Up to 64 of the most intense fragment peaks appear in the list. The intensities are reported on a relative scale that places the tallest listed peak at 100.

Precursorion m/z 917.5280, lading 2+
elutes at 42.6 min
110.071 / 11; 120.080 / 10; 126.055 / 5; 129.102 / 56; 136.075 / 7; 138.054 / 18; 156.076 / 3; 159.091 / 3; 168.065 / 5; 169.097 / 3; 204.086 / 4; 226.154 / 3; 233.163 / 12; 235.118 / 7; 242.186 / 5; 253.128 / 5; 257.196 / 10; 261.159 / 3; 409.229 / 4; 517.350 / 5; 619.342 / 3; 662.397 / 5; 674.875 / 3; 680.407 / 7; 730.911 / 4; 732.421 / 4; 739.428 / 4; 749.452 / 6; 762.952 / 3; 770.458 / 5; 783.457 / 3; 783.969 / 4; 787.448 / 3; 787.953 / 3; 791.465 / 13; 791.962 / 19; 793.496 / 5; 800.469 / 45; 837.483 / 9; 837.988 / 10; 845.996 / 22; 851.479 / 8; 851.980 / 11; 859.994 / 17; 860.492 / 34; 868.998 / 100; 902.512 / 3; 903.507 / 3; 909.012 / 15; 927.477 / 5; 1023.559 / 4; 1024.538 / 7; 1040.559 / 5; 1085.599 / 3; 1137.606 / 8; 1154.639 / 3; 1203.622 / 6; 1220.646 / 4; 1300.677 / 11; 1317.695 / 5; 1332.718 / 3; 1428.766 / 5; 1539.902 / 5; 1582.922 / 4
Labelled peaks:
  253.13 y(2)
  409.23 y(3)
  749.45 y(6)
  1154.64 y(9)
  1317.70 y(10)
  787.45 y(12)^2
  261.16 b(2)
  517.35 b(4)
  680.41 b(5)
  793.50 b(6)
  1085.60 b(8)
  791.47 b(12)^2
  859.99 b(13)^2
  235.12 y(2)-H2O
  619.34 y(5)-NH3
  732.42 y(6)-NH3
  1024.54 y(8)-NH3
  1137.61 y(9)-NH3
  1300.68 y(10)-NH3
  1428.77 y(11)-NH3
  662.40 b(5)-H2O
  851.48 b(13)-NH3^2
  233.16 a(2)
  909.01 precursor-NH3^2
  110.07 Imm-H
  120.08 Imm-F
  136.08 Imm-Y
  787.95 y(12)^2+i
  791.96 b(12)^2+i
  851.98 b(13)-NH3^2+i
  860.49 b(13)^2+i
Candidates:
  FLKKYLYEIARRHP (prob. 0.99)
PTMs: none
Elemental formula: C88H136N24O19
Backbone bonds with an ion: 8 of 13
Order not fixed by the main ion series: F1-L2, Y7-E8, I9-R11

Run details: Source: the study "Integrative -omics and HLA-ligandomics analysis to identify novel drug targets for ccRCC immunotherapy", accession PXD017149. Species sampled: Homo sapiens. Sample conditions: material: tumor tissue; clinical group: clear cell renal cell carcinoma; extract: HLA class II peptides (Tü39 and L243 immunoprecipitation). Note that the peptides were measured with no protease digestion. Instrument = LTQ Orbitrap; fragmentation = HCD.